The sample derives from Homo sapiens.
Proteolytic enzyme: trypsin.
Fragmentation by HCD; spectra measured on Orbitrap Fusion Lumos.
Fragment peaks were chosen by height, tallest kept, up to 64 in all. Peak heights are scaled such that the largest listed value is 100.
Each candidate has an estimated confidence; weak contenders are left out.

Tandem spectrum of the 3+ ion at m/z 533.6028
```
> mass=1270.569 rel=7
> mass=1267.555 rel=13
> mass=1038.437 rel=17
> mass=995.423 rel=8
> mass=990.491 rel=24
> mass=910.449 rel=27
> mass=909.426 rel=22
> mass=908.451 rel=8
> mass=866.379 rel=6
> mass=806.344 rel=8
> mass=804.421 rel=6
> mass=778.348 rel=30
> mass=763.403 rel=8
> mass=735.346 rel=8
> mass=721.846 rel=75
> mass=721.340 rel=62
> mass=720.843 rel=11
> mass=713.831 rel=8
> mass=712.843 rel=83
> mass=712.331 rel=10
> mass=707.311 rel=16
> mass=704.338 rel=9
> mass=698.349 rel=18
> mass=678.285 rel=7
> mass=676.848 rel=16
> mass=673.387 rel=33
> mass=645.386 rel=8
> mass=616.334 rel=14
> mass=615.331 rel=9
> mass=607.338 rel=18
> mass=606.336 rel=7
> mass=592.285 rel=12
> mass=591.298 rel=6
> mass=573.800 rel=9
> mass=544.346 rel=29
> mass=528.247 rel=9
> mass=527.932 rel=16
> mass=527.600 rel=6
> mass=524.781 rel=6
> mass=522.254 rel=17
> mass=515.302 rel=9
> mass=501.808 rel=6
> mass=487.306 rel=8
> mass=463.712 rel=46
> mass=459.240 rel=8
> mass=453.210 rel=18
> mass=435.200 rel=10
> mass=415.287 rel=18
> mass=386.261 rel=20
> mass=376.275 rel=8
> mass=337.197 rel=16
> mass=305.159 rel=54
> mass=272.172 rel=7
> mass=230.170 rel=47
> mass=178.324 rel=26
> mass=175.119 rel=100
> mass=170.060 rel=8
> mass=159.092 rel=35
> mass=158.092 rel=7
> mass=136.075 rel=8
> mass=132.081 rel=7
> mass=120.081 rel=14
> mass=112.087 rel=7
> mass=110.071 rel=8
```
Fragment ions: {"y1": 175.119, "y3": 453.210, "y4^2+": 305.159, "y7^2+": 463.712, "b2": 544.346, "b3": 673.387, "b3^2+": 337.197, "b4": 804.421, "b6": 990.491, "b7^2+": 573.800, "b9^2+": 712.843, "y1-NH3": 158.092, "y3-H2O": 435.200, "y4-H2O": 591.298, "y4-NH3": 592.285, "y5-NH3": 707.311, "y6-NH3": 778.348, "y8-NH3": 1038.437, "y9-NH3^2+": 698.349, "b9-NH3^2+": 704.338, "a3": 645.386, "precursor-H2O^3+": 527.600, "precursor-NH3^3+": 527.932, "internal-K[TMT6plex]E": 487.306, "immonium R-NH3": 112.087, "immonium Y": 136.075, "immonium W": 159.092, "whole tag": 230.170}
Candidate peptides:
* WK[TMT6plex]EMADRYDR (0.99)
Precursor error: -0.5 ppm | Matched intensity: 57% | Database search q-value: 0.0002 | Protein match: CTP synthase 1 (CTPS1, P17812)